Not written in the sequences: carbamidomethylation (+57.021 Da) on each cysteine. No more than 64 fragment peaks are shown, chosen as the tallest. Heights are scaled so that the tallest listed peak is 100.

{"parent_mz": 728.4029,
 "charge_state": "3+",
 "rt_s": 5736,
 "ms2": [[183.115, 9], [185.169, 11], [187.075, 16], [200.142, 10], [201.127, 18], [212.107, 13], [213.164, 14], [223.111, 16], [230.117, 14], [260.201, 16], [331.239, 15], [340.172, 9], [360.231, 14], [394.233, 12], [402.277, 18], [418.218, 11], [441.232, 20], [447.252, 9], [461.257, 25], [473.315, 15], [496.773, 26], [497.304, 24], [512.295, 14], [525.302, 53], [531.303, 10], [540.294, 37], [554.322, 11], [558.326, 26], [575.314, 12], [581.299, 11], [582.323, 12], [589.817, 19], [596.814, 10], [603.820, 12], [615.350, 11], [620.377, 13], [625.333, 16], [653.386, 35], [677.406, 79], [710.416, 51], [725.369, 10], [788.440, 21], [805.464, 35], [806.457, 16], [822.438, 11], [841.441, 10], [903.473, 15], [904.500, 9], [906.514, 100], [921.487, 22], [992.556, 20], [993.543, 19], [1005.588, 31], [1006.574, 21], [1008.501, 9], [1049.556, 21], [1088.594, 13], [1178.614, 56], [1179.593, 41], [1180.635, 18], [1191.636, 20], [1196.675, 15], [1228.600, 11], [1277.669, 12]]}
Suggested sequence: VGFHVLGPNAGEVTQGFAAALK - 0.99
Monoisotopic mass: 2182.1535 Da; Precursor mass error: +15.3 ppm; Matched intensity: 63%; Backbone bonds with an ion: 16 of 21; Protein: Thioredoxin reductase 1, cytoplasmic (TXNRD1, Q16881); Taxon: Homo sapiens; Measured neutral mass: 2182.187 Da
Fragment matches: 183.115 -> int VT-H2O; 185.169 -> int VL-CO; 187.075 -> int GE; 201.127 -> int VT; 212.107 -> int PN; 213.164 -> int VL; 230.117 -> int TQ; 260.201 -> y2+; 331.239 -> y3+; 402.277 -> y4+; 441.232 -> b4+; 461.257 -> b9++; 473.315 -> y5+; 496.773 -> b10++; 540.294 -> b5+; 581.299 -> b12-NH3++; 589.817 -> b12++; 620.377 -> y6+; 653.386 -> b6+; 677.406 -> y7+; 710.416 -> b7+; 788.440 -> y8-NH3+; 805.464 -> y8+; 822.438 -> y17++; 903.473 -> b9-H2O+; 906.514 -> y9+; 921.487 -> b9+; 992.556 -> b10+; 1005.588 -> y10+; 1049.556 -> b11+; 1178.614 -> b12+; 1191.636 -> y12+; 1277.669 -> b13+

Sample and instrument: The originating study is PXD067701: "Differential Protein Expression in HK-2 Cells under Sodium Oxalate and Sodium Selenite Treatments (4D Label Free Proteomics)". The biological material was derived from Homo sapiens. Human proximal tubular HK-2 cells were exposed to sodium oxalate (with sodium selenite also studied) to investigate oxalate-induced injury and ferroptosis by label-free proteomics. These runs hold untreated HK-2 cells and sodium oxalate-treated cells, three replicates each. The sample: strain: HK-2; material: cells. The protease used was trypsin. Instrument: Q Exactive; fragmentation: HCD.